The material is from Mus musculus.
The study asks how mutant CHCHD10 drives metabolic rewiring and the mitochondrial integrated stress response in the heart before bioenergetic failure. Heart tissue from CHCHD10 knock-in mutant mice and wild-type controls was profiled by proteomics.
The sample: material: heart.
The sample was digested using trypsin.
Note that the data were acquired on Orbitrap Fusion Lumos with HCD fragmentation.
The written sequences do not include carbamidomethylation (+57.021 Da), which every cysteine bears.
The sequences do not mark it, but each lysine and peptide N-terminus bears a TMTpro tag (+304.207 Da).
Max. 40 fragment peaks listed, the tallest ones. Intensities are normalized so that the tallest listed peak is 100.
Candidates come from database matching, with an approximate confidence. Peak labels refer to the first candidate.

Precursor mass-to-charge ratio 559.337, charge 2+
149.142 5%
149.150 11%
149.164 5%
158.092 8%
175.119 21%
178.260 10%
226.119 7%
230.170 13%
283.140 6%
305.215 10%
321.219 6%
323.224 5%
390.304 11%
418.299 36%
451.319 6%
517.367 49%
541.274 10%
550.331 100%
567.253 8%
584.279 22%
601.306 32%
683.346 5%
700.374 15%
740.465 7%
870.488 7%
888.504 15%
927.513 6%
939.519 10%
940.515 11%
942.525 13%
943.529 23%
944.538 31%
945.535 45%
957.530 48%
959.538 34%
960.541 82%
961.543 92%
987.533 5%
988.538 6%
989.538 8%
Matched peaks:
* 158.092 = y1-17
* 175.119 = y1
* 283.140 = int PQG
* 305.215 = intact tag
* 390.304 = a1
* 418.299 = b1
* 517.367 = b2
* 550.331 = precursor-18(2+)
* 584.279 = y6-17
* 601.306 = y6
* 683.346 = y7-17
* 700.374 = y7
Proposed peptide: LVPQGSGR
Estimated probability: 90%
Modified residues: only the fixed ones
Formula: C42[13C]7H85N13[15N]2O14
Calculated monoisotopic mass: 1116.6576 Da
Explained intensity: 37%
Organism: Mus musculus